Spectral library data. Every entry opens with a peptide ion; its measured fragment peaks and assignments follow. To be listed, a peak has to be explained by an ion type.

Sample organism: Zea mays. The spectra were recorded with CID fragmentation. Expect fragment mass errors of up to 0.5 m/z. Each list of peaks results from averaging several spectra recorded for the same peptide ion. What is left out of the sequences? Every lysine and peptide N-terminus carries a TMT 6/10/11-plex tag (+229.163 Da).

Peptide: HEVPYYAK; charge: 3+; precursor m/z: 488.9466
[298.2, 3] b3++,
[305.8, 4] y3++,
[346.7, 9] b4++,
[376.4, 24] y1+,
[377.4, 2] y1+ 13C,
[428.1, 18] b5++,
[435.8, 89] y5++,
[447.4, 38] y2+,
[448.4, 3] y2+ 13C,
[496.4, 4] b2+,
[509.9, 13] b6++,
[545.3, 10] b7++,
[595.4, 100] b3+,
[596.4, 13] b3+ 13C,
[610.4, 27] y3+,
[611.4, 5] y3+ 13C,
[773.5, 5] y4+,
[855.4, 11] b5+,
[856.5, 2] b5+ 13C,
[870.5, 2] y5+
Probability correct: 99%

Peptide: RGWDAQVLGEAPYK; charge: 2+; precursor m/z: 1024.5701
[376.3, 7] y1+,
[386.2, 5] b1+,
[426.3, 3] b2-NH3+,
[443.4, 3] b2+,
[539.4, 5] y2+,
[629.4, 11] b3+,
[630.6, 5] b3+ 13C,
[636.4, 58] y3+,
[637.5, 15] y3+ 13C,
[707.4, 45] y4+,
[708.5, 14] y4+ 13C,
[726.4, 7] b4-H2O+,
[727.4, 18] b4-NH3+,
[728.5, 5] b4-NH3+ 13C,
[744.4, 100] b4+,
[745.5, 26] b4+ 13C,
[836.6, 9] y5+,
[837.6, 5] y5+ 13C,
[893.6, 19] y6+,
[894.6, 8] y6+ 13C,
[943.6, 7] b6+,
[1042.5, 5] b7+,
[1105.7, 7] y8+,
[1106.7, 3] y8+ 13C,
[1127.7, 9] a8+,
[1155.6, 10] b8+,
[1156.6, 7] b8+ 13C,
[1212.5, 9] b9+,
[1213.6, 4] b9+ 13C,
[1304.7, 45] y10+,
[1305.7, 29] y10+ 13C,
[1341.6, 51] b10+,
[1342.8, 15] b10+ 13C,
[1394.6, 3] b11-H2O+,
[1412.6, 22] b11+,
[1413.6, 15] b11+ 13C
Probability correct: 99%

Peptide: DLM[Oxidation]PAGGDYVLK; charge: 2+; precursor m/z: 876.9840
[345.3, 33] b1+,
[376.4, 31] y1+,
[430.3, 7] a2+,
[458.3, 37] b2+,
[489.4, 23] y2+,
[605.3, 34] b3+,
[751.6, 75] y4+,
[752.6, 11] y4+ 13C,
[980.6, 22] y7+,
[1002.5, 26] b8+,
[1148.7, 100] y9+,
[1149.6, 28] y9+ 13C
Probability correct: 99%